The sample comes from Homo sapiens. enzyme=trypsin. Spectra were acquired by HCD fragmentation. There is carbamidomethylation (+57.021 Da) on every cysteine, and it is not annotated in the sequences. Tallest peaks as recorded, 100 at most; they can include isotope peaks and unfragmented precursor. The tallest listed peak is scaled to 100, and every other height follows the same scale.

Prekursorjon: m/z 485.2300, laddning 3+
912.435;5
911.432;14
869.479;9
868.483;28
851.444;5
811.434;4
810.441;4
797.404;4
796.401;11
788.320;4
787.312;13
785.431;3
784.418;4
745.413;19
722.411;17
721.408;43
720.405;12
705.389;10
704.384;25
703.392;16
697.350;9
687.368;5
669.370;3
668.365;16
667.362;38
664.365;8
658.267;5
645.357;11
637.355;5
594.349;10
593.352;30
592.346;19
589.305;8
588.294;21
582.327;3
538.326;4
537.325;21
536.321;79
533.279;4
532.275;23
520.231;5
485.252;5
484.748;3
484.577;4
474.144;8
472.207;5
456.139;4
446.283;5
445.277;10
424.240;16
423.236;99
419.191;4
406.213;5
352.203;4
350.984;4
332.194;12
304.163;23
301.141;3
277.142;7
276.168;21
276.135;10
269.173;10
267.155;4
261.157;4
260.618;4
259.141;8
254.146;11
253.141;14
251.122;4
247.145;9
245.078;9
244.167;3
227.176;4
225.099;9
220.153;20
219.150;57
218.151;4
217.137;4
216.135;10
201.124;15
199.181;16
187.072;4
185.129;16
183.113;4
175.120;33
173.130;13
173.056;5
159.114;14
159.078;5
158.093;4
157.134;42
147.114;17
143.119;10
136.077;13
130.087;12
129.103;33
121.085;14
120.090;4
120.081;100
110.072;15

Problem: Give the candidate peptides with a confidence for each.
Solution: AIGDGEDEMLFTR
Match probability: 0.99

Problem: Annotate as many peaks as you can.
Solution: 120.081 = F immonium, 121.085 = F immonium iso1, 157.134 = a2, 158.093 = y1-NH3, 175.120 = y1, 185.129 = b2, 259.141 = y2-NH3, 276.168 = y2, 406.213 = y3-NH3, 423.236 = y3, 424.240 = y3 iso1, 536.321 = y4, 537.325 = y4 iso1, 538.326 = y4 iso2, 658.267 = b7, 667.362 = y5, 668.365 = y5 iso1, 669.370 = y5 iso2, 787.312 = b8, 788.320 = b8 iso1, 796.401 = y6, 797.404 = y6 iso1, 911.432 = y7, 912.435 = y7 iso1

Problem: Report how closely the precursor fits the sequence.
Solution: +8.7 ppm, based on a calculated m/z of 485.2258.